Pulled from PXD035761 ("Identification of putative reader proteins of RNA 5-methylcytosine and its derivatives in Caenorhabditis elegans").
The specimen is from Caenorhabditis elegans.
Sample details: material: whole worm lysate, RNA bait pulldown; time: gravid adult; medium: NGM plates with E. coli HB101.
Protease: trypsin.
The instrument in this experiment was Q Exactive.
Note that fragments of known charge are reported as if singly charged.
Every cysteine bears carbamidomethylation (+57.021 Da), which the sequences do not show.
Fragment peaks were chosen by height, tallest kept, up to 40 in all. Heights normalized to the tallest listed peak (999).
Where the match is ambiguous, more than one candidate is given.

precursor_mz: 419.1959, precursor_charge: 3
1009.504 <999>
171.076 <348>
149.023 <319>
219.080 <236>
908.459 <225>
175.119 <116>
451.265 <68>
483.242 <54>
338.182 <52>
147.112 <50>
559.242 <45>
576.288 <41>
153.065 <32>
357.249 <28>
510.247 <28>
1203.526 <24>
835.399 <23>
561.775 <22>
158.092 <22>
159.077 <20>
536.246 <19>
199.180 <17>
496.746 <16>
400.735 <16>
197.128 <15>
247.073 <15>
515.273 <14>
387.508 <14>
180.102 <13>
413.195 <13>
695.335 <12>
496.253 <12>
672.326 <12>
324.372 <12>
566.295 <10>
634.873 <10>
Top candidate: DMTGREDLYR [confident]
Mods: none; Molecular formula: C51H82N16O19S; Theoretical neutral mass: 1254.5663 Da; Precursor mass error: -0.3 ppm; Bonds covered: 7 of 9; Organism: Caenorhabditis elegans; Observed mass: 1254.566 Da; Order taken from the database: D1-M2, G4-R5
Assigned peaks: 1009.50 -> y8; 219.08 -> a2; 908.46 -> y7; 175.12 -> y1; 451.27 -> y3; 338.18 -> y2; 561.78 -> y9-H2O^2+; 158.09 -> y1-NH3; 159.08 -> internal-TG; 496.75 -> y8-NH3^2+; 247.07 -> b2; 413.20 -> parent-H2O^3+; 695.34 -> y5; 496.25 -> y8-H2O^2+; 566.30 -> y4